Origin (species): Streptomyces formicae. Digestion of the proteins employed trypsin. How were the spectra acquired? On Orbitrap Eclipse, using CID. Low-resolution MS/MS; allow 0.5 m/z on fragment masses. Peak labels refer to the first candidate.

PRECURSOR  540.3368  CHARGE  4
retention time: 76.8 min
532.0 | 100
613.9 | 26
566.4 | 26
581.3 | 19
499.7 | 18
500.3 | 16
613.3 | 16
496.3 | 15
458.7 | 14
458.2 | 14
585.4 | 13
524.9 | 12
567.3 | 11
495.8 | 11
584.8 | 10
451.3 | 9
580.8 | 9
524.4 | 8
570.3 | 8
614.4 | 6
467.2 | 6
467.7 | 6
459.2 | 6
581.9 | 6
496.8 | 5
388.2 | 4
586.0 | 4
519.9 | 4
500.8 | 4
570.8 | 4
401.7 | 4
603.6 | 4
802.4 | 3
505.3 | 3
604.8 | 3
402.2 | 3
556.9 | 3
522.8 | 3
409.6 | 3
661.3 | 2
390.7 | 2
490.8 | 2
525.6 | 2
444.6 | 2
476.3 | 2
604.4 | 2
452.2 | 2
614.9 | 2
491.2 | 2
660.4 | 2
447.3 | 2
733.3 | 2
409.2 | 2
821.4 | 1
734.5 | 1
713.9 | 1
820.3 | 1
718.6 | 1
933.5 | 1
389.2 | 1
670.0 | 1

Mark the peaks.
613.9 -> y6++; 566.4 -> y2+; 581.3 -> b9++; 499.7 -> y3++; 458.2 -> b6-H2O++; 567.3 -> y2+ iso1; 495.8 -> b7++; 584.8 -> y5++; 451.3 -> y1+; 524.4 -> b8++; 467.2 -> b6++; 505.3 -> b2+; 452.2 -> y1+ iso1

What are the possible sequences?
[+304.2071]-SLEVSLGGLK[+304.2071]DK[+304.2071]
Confidence in the match: 99%